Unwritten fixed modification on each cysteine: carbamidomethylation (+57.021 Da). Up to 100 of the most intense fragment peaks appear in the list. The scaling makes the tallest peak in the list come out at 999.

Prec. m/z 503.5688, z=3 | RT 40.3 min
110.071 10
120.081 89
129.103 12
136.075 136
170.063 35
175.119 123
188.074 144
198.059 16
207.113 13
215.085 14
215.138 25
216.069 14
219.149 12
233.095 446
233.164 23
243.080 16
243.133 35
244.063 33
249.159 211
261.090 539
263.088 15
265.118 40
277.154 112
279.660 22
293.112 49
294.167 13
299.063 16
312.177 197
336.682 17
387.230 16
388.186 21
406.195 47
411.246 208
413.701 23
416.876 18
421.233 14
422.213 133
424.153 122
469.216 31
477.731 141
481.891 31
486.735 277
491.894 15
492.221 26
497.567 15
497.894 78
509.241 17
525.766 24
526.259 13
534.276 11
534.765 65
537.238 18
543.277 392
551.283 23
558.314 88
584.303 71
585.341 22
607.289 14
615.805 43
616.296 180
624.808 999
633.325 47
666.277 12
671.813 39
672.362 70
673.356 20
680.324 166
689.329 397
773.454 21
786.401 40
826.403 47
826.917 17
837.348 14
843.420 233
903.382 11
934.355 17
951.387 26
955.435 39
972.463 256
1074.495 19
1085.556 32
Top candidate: MEYLEGNNFVHR, 0.99
Mods: none
Formula: C66H97N19O20S
Calculated monoisotopic mass: 1507.6878 Da
Bond coverage: 11 of 11
Organism: Homo sapiens
What each peak is:
110.071 imm H
120.081 imm F
136.075 imm Y
175.119 y(1)
215.138 int(LE-CO)
233.095 a(2)
243.080 b(2)-H2O
243.133 int(LE)
249.159 int(YL-CO)
261.090 b(2)
265.118 int(EY-CO)
277.154 int(YL)
279.660 y(4)++
293.112 int(EY)
294.167 y(2)-H2O
312.177 y(2)
336.682 y(5)++
388.186 int(EYL-H2O)
406.195 int(EYL)
411.246 y(3)
413.701 y(7)-NH3++
416.876 y(10)+++
422.213 y(7)++
424.153 b(3)
477.731 y(8)-H2O++
486.735 y(8)++
497.567 prec-H2O+++
497.894 prec-NH3+++
509.241 a(4)
534.276 y(9)-H2O++
534.765 y(9)-NH3++
537.238 b(4)
543.277 y(9)++
558.314 y(4)
615.805 y(10)-H2O++
616.296 y(10)-NH3++
624.808 y(10)++
666.277 b(5)
672.362 y(5)
680.324 y(11)-H2O++
689.329 y(11)++
786.401 y(6)
837.348 b(7)
843.420 y(7)
934.355 b(8)-NH3
951.387 b(8)
955.435 y(8)-NH3
972.463 y(8)
1085.556 y(9)

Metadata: Material from Homo sapiens was analysed. Ions fragmented via HCD.